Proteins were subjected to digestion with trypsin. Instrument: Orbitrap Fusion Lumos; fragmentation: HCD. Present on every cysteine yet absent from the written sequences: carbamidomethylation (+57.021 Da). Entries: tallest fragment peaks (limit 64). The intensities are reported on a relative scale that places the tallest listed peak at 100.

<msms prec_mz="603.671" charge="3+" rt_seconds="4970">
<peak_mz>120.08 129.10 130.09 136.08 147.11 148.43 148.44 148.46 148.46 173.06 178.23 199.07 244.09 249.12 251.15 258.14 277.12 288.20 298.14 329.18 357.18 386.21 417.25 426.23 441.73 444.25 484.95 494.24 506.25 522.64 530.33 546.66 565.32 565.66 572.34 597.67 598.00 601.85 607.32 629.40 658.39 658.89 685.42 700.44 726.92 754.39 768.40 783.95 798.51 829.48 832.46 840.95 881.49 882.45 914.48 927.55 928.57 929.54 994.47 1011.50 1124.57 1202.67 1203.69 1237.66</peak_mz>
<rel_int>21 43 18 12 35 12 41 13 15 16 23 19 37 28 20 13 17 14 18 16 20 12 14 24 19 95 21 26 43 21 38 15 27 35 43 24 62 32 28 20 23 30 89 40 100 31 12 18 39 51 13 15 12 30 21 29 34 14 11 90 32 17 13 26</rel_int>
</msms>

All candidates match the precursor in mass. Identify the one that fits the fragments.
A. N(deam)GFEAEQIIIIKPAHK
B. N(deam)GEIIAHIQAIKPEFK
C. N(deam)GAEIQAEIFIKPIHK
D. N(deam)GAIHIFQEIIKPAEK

Best fit: D

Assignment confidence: 0.98
Peak identities: 147.11 (y(1)) | 444.25 (y(4)) | 572.34 (y(5)) | 685.42 (y(6)) | 798.51 (y(7)) | 927.55 (y(8)) | 1202.67 (y(10)) | 601.85 (y(10)^2) | 658.39 (y(11)^2) | 726.92 (y(12)^2) | 522.64 (y(13)^3) | 565.32 (y(15)^3) | 173.06 (b(2)) | 244.09 (b(3)) | 357.18 (b(4)) | 494.24 (b(5)) | 607.32 (b(6)) | 754.39 (b(7)) | 882.45 (b(8)) | 441.73 (b(8)^2) | 1011.50 (b(9)) | 506.25 (b(9)^2) | 1124.57 (b(10)) | 1237.66 (b(11)) | 129.10 (y(1)-H2O) | 130.09 (y(1)-NH3) | 258.14 (y(2)-H2O) | 329.18 (y(3)-H2O) | 426.23 (y(4)-H2O) | 994.47 (b(9)-NH3) | 597.67 (precursor-H2O^3) | 598.00 (precursor-NH3^3) | 251.15 (int. IH) | 298.14 (int. PAE) | 120.08 (imm(F)) | 565.66 (y(15)^3 13C) | 658.89 (y(11)^2 13C)